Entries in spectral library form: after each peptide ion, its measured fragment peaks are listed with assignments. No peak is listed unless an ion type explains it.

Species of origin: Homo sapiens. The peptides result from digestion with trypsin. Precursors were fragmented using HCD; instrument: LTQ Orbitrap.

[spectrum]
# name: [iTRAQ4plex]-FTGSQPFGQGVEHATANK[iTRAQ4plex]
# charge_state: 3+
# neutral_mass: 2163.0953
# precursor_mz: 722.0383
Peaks
110.07 <630> = imm H, 120.08 <330> = imm F, 145.11 <545> = tag ion, 209.10 <279> = int HA, 217.13 <269> = int PF-CO, 245.13 <107> = int PF
249.10 <220> = int EH-H2O, 267.11 <85> = int EH, 291.21 <884> = y1, 292.18 <109> = b1, 384.22 <124> = y6-H2O²⁺, 388.23 <323> = y2-NH3
393.22 <119> = b2, 405.26 <629> = y2, 448.74 <92> = y7-H2O²⁺, 450.25 <149> = b3, 476.29 <770> = y3, 519.27 <382> = b4-H2O
537.28 <128> = b4, 559.33 <84> = y4-H2O, 577.34 <999> = y4, 591.30 <127> = y10-NH3²⁺, 628.33 <95> = y11²⁺, 630.37 <100> = y5-H2O
637.34 <122> = a5, 647.33 <625> = b5-H2O, 648.38 <892> = y5, 665.34 <938> = b5, 716.37 <311> = p-NH3³⁺, 750.39 <245> = y13²⁺
785.44 <328> = y6
Match probability: 99%

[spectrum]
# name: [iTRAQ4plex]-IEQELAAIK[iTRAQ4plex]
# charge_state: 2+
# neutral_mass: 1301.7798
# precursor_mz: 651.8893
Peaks
143.08 <27> = int AA, 145.11 <200> = tag ion, 230.20 <47> = a1, 258.19 <42> = b1, 274.19 <42> = y1-NH3, 291.21 <999> = y1
359.24 <28> = a2, 387.24 <74> = b2, 404.30 <474> = y2, 475.34 <406> = y3, 487.30 <36> = a3, 515.29 <218> = b3
546.37 <293> = y4, 616.34 <36> = a4, 642.89 <38> = p-H2O²⁺, 644.33 <286> = b4, 659.46 <193> = y5, 757.42 <105> = b5
788.50 <67> = y6, 828.46 <82> = b6, 899.50 <48> = b7
Match probability: 90%